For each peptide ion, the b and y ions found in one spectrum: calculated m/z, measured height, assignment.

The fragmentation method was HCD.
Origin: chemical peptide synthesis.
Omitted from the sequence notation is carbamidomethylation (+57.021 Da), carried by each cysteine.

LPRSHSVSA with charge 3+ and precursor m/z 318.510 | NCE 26
177.087	23% (y2)
296.172	31% (b5²⁺)
339.688	100% (b6²⁺)
389.222	22% (b7²⁺)
420.720	8% (y8²⁺)
432.738	27% (b8²⁺)
591.336	28% (b5)
678.368	29% (b6)

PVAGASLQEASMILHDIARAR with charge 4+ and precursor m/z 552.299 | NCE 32
175.119	13% (y1)
197.128	30% (b2)
268.166	13% (b3)
293.693	6% (y5²⁺)
325.187	5% (b4)
396.224	17% (b5)
419.736	15% (y7²⁺)
428.240	6% (y11³⁺)
451.919	7% (y12³⁺)
476.278	31% (y8²⁺)
483.256	48% (b6)
532.820	38% (y9²⁺)
586.378	10% (y5)
596.340	13% (b7)
598.340	29% (y10²⁺)
641.856	100% (y11²⁺)
677.375	84% (y12²⁺)
724.399	12% (b8)
741.896	93% (y13²⁺)
805.925	37% (y14²⁺)
853.441	9% (b9)
862.467	8% (y15²⁺)

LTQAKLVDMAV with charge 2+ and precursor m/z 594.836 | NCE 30
118.086	69% (y1)
189.123	100% (y2)
215.139	54% (b2)
320.164	7% (y3)
343.198	11% (b3)
414.235	18% (b4)
435.191	4% (y4)
435.258	29% (b8²⁺)
500.778	9% (b9²⁺)
536.297	7% (b10²⁺)
542.330	13% (b5)
655.414	24% (b6)
754.482	27% (b7)
775.438	11% (y7)
846.475	20% (y8)
869.509	92% (b8)
974.534	21% (y9)
1000.550	53% (b9)
1071.587	27% (b10)
1075.582	8% (y10)

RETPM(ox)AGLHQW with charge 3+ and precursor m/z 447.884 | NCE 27
205.097	22% (y1)
242.629	28% (b4²⁺)
286.151	17% (b2)
316.147	22% (b5²⁺)
320.664	3% (y5²⁺)
333.156	9% (y2)
351.666	4% (b6²⁺)
356.182	2% (y6²⁺)
387.199	100% (b3)
470.215	16% (y3)
478.226	12% (y8²⁺)
484.251	2% (b4)
505.248	5% (b9²⁺)
583.299	10% (y4)
631.287	28% (b5)
640.320	36% (y5)
702.324	1% (b6)
711.357	64% (y6)
759.345	2% (b7)
858.393	7% (y7)
872.429	3% (b8)

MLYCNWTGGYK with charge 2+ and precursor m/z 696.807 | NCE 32
147.113	35% (y1)
245.132	77% (b2)
263.137	4% (y5²⁺)
310.176	13% (y2)
367.198	14% (y3)
408.195	10% (b3)
424.219	46% (y4)
493.213	12% (y8²⁺)
525.267	58% (y5)
574.745	13% (y9²⁺)
631.287	2% (y10²⁺)
711.346	35% (y6)
825.389	64% (y7)
969.396	3% (b7)
985.420	90% (y8)
1148.483	100% (y9)
1261.567	15% (y10)

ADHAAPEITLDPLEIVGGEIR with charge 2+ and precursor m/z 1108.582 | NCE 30
175.119	6% (y1)
324.130	33% (b3)
395.167	63% (b4)
466.204	100% (b5)
531.289	9% (y5)
805.384	13% (b8)
1015.549	8% (y19²⁺)
1082.620	53% (y10)
1134.543	13% (b11)
1197.647	13% (y11)
1411.779	22% (y13)
1524.863	6% (y14)
1750.958	67% (y16)
1821.996	13% (y17)

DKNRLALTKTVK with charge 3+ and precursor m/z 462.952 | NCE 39
147.113	100% (y1)
244.129	10% (b2)
246.181	33% (y2)
257.640	21% (b4²⁺)
288.689	5% (y5²⁺)
314.182	9% (b5²⁺)
347.229	39% (y3)
349.701	11% (b6²⁺)
358.172	2% (b3)
406.243	5% (b7²⁺)
456.767	4% (b8²⁺)
475.324	19% (y4)
514.273	16% (b4)
515.343	7% (y9²⁺)
520.814	10% (b9²⁺)
571.338	18% (b10²⁺)
572.364	57% (y10²⁺)
576.372	37% (y5)
620.872	3% (b11²⁺)
627.357	7% (b5)
636.411	3% (y11²⁺)
689.456	16% (y6)
698.394	31% (b6)
760.493	10% (y7)
811.478	16% (b7)
873.577	3% (y8)
912.526	9% (b8)
1040.621	3% (b9)